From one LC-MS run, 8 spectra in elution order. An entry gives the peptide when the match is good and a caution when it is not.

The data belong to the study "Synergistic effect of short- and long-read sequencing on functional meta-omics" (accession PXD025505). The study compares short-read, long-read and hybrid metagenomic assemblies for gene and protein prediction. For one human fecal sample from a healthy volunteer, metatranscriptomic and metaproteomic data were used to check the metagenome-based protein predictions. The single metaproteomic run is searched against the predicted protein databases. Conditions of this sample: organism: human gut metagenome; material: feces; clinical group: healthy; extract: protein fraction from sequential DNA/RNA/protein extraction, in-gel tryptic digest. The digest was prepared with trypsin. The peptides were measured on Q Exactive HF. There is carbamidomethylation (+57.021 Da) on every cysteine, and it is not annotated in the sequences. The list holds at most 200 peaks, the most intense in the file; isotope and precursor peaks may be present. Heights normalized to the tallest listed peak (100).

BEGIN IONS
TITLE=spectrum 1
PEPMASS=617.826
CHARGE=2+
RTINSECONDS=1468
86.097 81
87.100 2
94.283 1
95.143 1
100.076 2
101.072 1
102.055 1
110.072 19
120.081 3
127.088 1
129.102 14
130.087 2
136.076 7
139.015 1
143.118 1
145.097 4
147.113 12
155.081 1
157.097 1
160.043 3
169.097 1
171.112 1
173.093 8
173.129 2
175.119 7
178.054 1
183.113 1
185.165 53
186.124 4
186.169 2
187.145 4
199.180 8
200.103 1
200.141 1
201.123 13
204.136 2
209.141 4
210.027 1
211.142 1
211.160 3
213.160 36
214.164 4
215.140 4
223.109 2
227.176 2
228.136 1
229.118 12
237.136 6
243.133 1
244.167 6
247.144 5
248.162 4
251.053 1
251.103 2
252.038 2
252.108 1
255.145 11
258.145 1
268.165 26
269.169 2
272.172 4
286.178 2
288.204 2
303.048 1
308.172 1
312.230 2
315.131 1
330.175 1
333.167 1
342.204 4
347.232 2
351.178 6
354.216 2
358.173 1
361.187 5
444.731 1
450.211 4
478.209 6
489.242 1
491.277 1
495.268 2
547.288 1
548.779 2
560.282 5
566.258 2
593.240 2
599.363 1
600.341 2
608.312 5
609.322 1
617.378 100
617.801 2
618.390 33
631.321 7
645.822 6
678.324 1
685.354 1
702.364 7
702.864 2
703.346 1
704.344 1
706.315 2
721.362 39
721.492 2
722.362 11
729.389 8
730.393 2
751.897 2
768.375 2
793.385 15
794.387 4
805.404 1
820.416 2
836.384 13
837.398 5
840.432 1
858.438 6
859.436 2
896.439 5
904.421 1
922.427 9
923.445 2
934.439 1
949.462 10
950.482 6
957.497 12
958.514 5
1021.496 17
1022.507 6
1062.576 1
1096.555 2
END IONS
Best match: VIVEGQNM[Oxidation]VTK picked at isotope +1
Chance of being right: 99%
What each peak is:
* 86.10 = immonium L/I
* 87.10 = immonium L/I isotope
* 101.07 = immonium Q
* 102.06 = immonium E
* 129.10 = y1-H2O
* 130.09 = y1-NH3
* 147.11 = y1
* 185.17 = a2
* 186.17 = a2 isotope
* 213.16 = b2
* 214.16 = b2 isotope
* 248.16 = y2
* 312.23 = b3
* 315.13 = int EGQ
* 342.20 = int IVE
* 347.23 = y3
* 608.31 = y5
* 729.39 = y7-CH4SO
* 730.39 = y7-CH4SO isotope
* 793.39 = y7
* 794.39 = y7 isotope
* 904.42 = y8-H2O
* 922.43 = y8
* 957.50 = y9-CH4SO
* 1021.50 = y9
* 1022.51 = y9 isotope

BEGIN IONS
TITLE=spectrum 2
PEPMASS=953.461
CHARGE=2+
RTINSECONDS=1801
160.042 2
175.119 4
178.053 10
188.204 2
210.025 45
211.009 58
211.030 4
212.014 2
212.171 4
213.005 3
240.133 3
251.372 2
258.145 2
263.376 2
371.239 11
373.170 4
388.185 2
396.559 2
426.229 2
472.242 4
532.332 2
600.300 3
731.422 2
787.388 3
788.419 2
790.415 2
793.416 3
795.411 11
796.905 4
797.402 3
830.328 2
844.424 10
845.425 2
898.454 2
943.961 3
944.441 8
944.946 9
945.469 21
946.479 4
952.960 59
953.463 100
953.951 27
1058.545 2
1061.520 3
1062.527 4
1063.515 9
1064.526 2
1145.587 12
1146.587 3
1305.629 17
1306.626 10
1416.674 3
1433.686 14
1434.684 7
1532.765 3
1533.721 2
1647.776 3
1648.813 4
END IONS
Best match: KEDVQCSITGNSTNPVR picked at isotope +1
Chance of being right: 99%
What each peak is:
* 175.12 = y1
* 240.13 = b2-H2O
* 258.15 = b2
* 371.24 = y3
* 373.17 = b3
* 472.24 = b4
* 600.30 = b5
* 830.33 = b7-NH3
* 844.42 = y8
* 845.43 = y8 isotope
* 943.96 = parent-H2O^2+
* 944.44 = parent-NH3^2+
* 944.95 = parent-NH3^2+ isotope
* 945.47 = y9
* 946.48 = y9 isotope
* 952.96 = parent^2+
* 953.46 = parent^2+ isotope
* 1058.55 = y10
* 1145.59 = y11
* 1146.59 = y11 isotope
* 1305.63 = y12
* 1306.63 = y12 isotope
* 1416.67 = y13-NH3
* 1433.69 = y13
* 1434.68 = y13 isotope
* 1532.77 = y14
* 1647.78 = y15

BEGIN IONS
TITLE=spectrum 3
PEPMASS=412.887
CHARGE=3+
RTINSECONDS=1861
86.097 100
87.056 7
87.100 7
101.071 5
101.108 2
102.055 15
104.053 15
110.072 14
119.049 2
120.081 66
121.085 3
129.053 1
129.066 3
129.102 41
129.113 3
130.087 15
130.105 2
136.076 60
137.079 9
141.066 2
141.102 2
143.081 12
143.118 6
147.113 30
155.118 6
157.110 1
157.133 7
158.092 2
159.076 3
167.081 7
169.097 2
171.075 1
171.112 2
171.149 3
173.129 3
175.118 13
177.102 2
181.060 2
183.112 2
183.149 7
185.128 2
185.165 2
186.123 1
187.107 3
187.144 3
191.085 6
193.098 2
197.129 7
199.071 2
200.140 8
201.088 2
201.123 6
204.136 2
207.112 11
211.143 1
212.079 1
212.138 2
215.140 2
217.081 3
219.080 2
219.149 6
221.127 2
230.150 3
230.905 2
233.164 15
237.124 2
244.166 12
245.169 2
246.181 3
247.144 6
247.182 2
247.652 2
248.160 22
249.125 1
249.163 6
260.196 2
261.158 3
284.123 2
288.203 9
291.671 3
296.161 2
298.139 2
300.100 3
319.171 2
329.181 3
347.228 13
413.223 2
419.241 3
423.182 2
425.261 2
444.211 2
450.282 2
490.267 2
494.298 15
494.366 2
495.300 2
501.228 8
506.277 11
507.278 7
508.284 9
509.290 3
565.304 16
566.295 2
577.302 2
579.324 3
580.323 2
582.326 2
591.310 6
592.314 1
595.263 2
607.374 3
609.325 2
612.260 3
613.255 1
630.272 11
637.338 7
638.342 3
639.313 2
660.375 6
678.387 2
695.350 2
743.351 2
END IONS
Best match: KAES[Formyl]GELFVTK
Chance of being right: 90%
What each peak is:
* 86.10 = immonium L/I
* 87.10 = immonium L/I isotope
* 101.11 = a1
* 102.06 = immonium E
* 120.08 = immonium F
* 121.09 = immonium F isotope
* 129.10 = y1-H2O
* 130.09 = y1-NH3
* 130.11 = y1-H2O isotope
* 147.11 = y1
* 183.11 = b2-NH3
* 200.14 = b2
* 230.15 = y2-H2O
* 247.65 = y4^2+
* 248.16 = y2
* 249.16 = y2 isotope
* 329.18 = b3
* 347.23 = y3
* 444.21 = b4
* 494.30 = y4
* 495.30 = y4 isotope
* 501.23 = b5
* 607.37 = y5
* 612.26 = b6-H2O
* 630.27 = b6
* 743.35 = b7

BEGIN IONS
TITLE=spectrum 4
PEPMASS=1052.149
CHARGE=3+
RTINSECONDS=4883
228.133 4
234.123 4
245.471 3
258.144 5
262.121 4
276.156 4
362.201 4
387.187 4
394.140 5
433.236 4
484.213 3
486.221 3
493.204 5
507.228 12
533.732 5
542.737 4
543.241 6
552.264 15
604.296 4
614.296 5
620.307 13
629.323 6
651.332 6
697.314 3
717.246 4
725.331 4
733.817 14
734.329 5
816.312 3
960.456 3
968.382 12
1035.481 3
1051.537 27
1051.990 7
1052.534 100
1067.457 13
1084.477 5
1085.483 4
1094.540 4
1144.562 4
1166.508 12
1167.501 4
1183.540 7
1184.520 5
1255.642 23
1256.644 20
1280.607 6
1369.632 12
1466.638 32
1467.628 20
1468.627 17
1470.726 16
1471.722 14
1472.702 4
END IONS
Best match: QTGGHGQFGDVVINFEPCDSEQVVFEEK picked at isotope +2
Chance of being right: 80%
Other contenders: QTGGHGQFGDVVIN[Deamidated]FEPCDSEQVVFEEK picked at isotope +1 (10%)
Deamidation and a 13C precursor both add about 1 Da.
What each peak is for the first candidate:
* 228.13 = int IN
* 258.14 = y2-H2O
* 276.16 = y2
* 387.19 = y3-H2O
* 484.21 = b10-H2O^2+
* 493.20 = b10^2+
* 533.73 = b11-H2O^2+
* 542.74 = b11^2+
* 543.24 = b11^2+ isotope
* 552.26 = y4
* 651.33 = y5
* 697.31 = b14-NH3^2+
* 717.25 = int PCDSEQ
* 733.82 = y12^2+
* 968.38 = b10-NH3
* 1067.46 = b11-NH3
* 1084.48 = b11
* 1085.48 = b11 isotope
* 1094.54 = y9
* 1166.51 = b12-NH3
* 1167.50 = b12-NH3 isotope
* 1183.54 = b12
* 1466.64 = y12

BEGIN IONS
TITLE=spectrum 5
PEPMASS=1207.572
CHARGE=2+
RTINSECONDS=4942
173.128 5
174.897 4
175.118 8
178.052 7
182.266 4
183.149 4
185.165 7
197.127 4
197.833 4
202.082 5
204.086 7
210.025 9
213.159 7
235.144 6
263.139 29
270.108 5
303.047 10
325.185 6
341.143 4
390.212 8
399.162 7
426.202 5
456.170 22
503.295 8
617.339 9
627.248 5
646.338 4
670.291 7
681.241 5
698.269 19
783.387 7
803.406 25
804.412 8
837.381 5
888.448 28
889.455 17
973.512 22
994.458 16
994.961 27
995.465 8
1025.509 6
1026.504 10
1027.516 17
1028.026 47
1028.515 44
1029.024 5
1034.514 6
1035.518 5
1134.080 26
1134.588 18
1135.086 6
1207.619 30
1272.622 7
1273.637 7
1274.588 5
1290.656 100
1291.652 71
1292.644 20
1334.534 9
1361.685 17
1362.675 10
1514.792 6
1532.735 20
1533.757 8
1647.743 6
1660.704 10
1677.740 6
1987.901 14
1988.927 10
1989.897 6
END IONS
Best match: VYYPGDADGNAPGYGIWNLNTR picked at isotope +1
Chance of being right: 99%
What each peak is:
* 175.12 = y1
* 235.14 = a2
* 263.14 = b2
* 270.11 = int PGD
* 341.14 = int PGDA
* 390.21 = y3
* 426.20 = b3
* 456.17 = int PGDAD
* 503.30 = y4
* 617.34 = y5
* 803.41 = y6
* 804.41 = y6 isotope
* 973.51 = y8
* 994.46 = y19^2+
* 994.96 = y19^2+ isotope
* 995.47 = y19^2+ 2nd isotope
* 1272.62 = y11-H2O
* 1273.64 = y11-NH3
* 1290.66 = y11
* 1291.65 = y11 isotope
* 1361.69 = y12
* 1532.74 = y14
* 1987.90 = y19

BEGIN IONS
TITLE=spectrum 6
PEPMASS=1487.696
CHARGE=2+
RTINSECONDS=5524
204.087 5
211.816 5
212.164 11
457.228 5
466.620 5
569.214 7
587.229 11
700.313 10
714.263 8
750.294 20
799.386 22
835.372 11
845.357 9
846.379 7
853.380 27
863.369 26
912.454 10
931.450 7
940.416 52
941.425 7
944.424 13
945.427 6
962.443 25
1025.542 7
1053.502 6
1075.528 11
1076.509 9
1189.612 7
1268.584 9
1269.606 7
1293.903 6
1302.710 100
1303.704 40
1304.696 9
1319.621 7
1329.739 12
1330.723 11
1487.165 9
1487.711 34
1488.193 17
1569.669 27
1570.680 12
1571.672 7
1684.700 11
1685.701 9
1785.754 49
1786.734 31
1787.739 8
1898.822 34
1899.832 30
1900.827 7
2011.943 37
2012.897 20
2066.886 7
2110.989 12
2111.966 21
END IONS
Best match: YPTDGSEIVLLTDGEDNTISGCFNEVK picked at isotope +1
Chance of being right: 90%
What each peak is:
* 587.23 = int PTDGSE
* 750.29 = b7
* 835.37 = y7-H2O
* 845.36 = b8-H2O
* 853.38 = y7
* 863.37 = b8
* 940.42 = y8
* 941.43 = y8 isotope
* 944.42 = b9-H2O
* 945.43 = b9-H2O isotope
* 962.44 = b9
* 1053.50 = y9
* 1075.53 = b10
* 1268.58 = y11
* 1569.67 = y14
* 1570.68 = y14 isotope
* 1571.67 = y14 2nd isotope
* 1684.70 = y15
* 1685.70 = y15 isotope
* 1785.75 = y16
* 1898.82 = y17
* 1899.83 = y17 isotope
* 1900.83 = y17 2nd isotope
* 2011.94 = y18
* 2110.99 = y19

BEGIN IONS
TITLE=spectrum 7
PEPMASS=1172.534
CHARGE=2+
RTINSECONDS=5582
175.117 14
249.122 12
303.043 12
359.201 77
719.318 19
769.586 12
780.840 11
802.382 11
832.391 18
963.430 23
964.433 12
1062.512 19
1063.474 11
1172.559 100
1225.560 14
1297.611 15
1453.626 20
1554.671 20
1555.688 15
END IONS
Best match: EFLGN[Deamidated]DLTNNYVMLMNDPSR
Chance of being right: 75%
Other contenders: EFLGNDLTNNYVMLMNDPSR picked at isotope +1 (10%)
Deamidation and a 13C precursor both add about 1 Da.
What each peak is for the first candidate:
* 175.12 = y1
* 249.12 = a2
* 359.20 = y3
* 832.39 = y7
* 963.43 = y8
* 964.43 = y8 isotope
* 1225.56 = y10

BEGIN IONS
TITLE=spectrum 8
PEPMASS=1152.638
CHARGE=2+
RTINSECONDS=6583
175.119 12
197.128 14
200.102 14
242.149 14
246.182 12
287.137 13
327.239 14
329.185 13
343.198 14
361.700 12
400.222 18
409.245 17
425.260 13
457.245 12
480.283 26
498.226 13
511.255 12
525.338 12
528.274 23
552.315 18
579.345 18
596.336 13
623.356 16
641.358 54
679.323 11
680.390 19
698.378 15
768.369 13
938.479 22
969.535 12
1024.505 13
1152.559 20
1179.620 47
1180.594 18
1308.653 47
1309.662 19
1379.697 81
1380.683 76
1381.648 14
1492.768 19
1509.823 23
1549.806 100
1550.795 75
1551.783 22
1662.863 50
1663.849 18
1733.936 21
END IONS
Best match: IGIASQALGIAEGALEETVAYVK picked at isotope +1
Chance of being right: 99%
What each peak is:
* 200.10 = int QA
* 242.15 = int GIA
* 246.18 = y2
* 409.25 = y3
* 480.28 = y4
* 552.32 = b6-H2O
* 579.35 = y5
* 623.36 = b7-H2O
* 641.36 = b7
* 680.39 = y6
* 938.48 = y8
* 1179.62 = y11
* 1308.65 = y12
* 1309.66 = y12 isotope
* 1379.70 = y13
* 1492.77 = y14
* 1549.81 = y15
* 1662.86 = y16
* 1733.94 = y17